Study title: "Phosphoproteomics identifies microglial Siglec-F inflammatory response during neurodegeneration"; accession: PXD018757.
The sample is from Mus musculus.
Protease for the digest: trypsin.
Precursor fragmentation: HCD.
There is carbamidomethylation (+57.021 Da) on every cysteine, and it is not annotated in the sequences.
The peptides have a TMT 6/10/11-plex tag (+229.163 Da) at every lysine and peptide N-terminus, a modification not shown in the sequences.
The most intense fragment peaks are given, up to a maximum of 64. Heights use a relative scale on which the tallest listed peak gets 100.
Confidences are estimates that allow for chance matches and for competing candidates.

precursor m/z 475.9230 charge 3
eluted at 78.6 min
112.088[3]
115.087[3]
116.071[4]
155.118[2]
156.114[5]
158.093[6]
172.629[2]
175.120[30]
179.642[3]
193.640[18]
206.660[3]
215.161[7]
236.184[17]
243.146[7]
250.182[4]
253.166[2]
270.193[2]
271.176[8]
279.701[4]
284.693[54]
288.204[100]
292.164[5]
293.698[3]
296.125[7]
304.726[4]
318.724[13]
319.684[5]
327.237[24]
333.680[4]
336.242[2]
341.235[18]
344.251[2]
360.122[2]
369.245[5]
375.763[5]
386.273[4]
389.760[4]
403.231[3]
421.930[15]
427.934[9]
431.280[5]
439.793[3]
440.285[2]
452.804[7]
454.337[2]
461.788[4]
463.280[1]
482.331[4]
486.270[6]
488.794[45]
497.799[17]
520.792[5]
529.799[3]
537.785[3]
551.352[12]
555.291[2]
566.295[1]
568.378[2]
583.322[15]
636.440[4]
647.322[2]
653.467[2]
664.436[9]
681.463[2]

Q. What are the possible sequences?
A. RLS[+79.9663]LPM[+15.9949]DIR - firm, 99%

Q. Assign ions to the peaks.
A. 288.204 -> y2 | 284.693 -> b3-H3PO4++ | 175.120 -> y1 | 193.640 -> b1++ | 341.235 -> b4-H3PO4++ | 583.322 -> y5-CH4SO | 271.176 -> y2-NH3 | 158.093 -> y1-NH3 | 486.270 -> y4-CH4SO | 520.792 -> b7-H3PO4++ | 386.273 -> b1 | 389.760 -> b5-H3PO4++ | 250.182 -> b2++ | 482.331 -> b2-NH3 | 333.680 -> b3++ | 112.088 -> R-NH3 immonium | 403.231 -> y3 | 360.122 -> internal PM[+15.9949]D | 681.463 -> b4-H3PO4 | 647.322 -> y5 | 568.378 -> b3-H3PO4 | 270.193 -> y2-H2O | 463.280 -> b6-H3PO4++

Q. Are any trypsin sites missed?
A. Cleavage was missed after R1, for a total of 1.

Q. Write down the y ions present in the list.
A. y1, y2, y3 and y5.

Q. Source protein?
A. Cyclin-dependent kinase 18 (Cdk18, Q04899), residues 73 to 81.